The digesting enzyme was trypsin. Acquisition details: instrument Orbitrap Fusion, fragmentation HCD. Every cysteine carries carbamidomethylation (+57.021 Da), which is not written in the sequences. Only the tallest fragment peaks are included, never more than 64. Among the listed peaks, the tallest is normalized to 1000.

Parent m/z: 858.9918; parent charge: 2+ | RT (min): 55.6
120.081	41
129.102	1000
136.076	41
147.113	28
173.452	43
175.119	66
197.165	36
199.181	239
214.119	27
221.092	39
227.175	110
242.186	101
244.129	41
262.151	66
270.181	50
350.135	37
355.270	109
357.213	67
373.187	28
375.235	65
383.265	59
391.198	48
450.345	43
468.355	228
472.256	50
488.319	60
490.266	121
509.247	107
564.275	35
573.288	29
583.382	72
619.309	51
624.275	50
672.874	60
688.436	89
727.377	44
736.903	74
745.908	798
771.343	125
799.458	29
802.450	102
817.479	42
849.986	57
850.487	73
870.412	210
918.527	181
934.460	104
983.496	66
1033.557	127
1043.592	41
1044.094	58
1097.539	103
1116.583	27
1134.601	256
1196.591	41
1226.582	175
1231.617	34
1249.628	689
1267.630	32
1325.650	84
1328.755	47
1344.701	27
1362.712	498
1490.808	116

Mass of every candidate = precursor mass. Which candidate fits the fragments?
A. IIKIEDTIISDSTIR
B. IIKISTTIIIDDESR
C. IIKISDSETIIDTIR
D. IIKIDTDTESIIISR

D, namely IIKIDTDTESIIISR.

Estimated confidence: secure, 99%
Annotated peaks: y13 2+ = 745.908 | y11 = 1249.628 | y12 = 1362.712 | y10 = 1134.601 | a2 = 199.181 | b4 = 468.355 | y8 = 918.527 | y9 = 1033.557 | y13 = 1490.808 | b2 = 227.175 | b3 = 355.270 | y14 2+ = 802.450 | internal IK = 242.186 | y6 = 688.436 | y13-H2O 2+ = 736.903 | prec-H2O 2+ M+1 = 850.487 | b5 = 583.382 | internal KID = 357.213 | y2 = 262.151 | y1 = 175.119 | y3 = 375.235 | y4 = 488.319 | prec-H2O 2+ = 849.986 | b4-H2O = 450.345 | y7 = 817.479 | y11-H2O = 1231.617 | b7 = 799.458 | b10 = 1116.583 | y12-H2O = 1344.701